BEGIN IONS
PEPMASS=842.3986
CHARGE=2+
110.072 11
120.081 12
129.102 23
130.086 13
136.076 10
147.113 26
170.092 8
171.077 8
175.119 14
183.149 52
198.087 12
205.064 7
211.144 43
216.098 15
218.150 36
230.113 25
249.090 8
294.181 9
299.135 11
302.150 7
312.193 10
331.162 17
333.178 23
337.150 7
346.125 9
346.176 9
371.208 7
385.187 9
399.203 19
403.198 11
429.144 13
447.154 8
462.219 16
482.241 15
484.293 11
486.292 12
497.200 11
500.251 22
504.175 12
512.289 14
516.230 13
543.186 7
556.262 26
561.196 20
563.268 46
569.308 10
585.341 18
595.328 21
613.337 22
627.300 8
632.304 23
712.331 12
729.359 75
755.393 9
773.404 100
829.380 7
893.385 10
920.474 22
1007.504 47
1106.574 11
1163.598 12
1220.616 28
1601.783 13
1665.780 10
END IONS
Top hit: QSTM(+15.99)GGVSFPITEDAK
Probability correct: 99%
Also possible: none found
Mods: oxidation on M4
Elemental formula: C71H114N18O27S
Calculated mass: 1682.7822 Da
Bonds covered: 12 of 15
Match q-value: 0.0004
Residues whose order the peaks leave open: Q1-S2, T3-M4, P10-I11
Marked peaks: imm(F) 120.08; y1-18 129.10; y1-17 130.09; y1 147.11; int. PI-28 183.15; b2-18 198.09; int. M(+15.99)G 205.06; int. PI 211.14; b2 216.10; y2 218.15; int. TM(+15.99) 249.09; int. PIT-18 294.18; b3-18 299.14; int. PIT 312.19; y3 333.18; int. TED 346.13; b4-17 447.15; y4 462.22; b5-17 504.18; int. PITED 556.26; b6-17 561.20; y5 563.27; int. PITEDA 627.30; y7-18 755.39; y7 773.40; b9-18 893.39; y8 920.47; y9 1007.50; y10 1106.57; y11 1163.60; y12 1220.62

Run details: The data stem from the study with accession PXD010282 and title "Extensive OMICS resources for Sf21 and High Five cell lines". Species listed for the study: Spodoptera frugiperda and Trichoplusia ni. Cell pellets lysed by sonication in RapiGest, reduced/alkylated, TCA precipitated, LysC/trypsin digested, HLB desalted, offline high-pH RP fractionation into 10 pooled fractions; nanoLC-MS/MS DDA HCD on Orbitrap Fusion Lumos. Sample conditions: strain: Sf21; material: cells; extract: tryptic peptides, high pH reversed-phase prefractionated; method: MaxQuant Andromeda peak list, HCD FTMS. Proteins were subjected to digestion with trypsin. Processing: isotope clusters collapsed and converted to charge 1; other peaks left as measured.